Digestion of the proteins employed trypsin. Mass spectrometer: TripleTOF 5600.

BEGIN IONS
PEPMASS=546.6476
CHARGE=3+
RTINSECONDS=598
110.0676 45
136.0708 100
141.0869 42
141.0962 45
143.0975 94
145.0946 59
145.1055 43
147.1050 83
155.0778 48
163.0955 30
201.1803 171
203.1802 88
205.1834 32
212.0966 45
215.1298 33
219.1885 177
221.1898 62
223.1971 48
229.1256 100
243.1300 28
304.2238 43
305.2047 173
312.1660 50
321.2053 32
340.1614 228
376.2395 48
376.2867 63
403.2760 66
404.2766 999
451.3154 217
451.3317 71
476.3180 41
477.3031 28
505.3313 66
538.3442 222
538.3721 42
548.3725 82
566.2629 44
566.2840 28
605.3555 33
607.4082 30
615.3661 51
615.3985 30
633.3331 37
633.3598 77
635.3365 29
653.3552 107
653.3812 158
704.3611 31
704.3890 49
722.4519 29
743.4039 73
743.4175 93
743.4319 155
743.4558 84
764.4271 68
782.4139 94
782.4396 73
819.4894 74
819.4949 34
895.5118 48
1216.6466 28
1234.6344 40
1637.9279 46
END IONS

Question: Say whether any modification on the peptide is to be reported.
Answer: Yes, record an iTRAQ 8-plex tag on the N-terminus and an iTRAQ 8-plex tag on K10.

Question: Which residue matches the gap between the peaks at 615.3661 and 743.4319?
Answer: Observed 128.0658, residue mass 128.0586, matched to glutamine (Q).

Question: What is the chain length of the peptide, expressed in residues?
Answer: The peptide is 10 residues long.

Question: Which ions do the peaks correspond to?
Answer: b1 at 404.2766 | PGGQ internal at 340.1614 | y2 at 538.3442 | y1 at 451.3154 | y3 at 653.3812 | b5 at 743.4319 | y4 at 782.4139 | a1 at 376.2867 | b4 at 615.3661 | y5 at 895.5118 | prec at 1637.9279 | y9 at 1234.6344 | y9-H2O at 1216.6466

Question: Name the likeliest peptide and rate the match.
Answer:
#1 (itraq8)-VPGGQLEDSK(itraq8) (very high)

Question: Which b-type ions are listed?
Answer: b1, b4 and b5.

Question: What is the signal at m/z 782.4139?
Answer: The ion y4 gives the peak at m/z 782.4139; it corresponds to the last 4 residues (EDSK), charge 1+.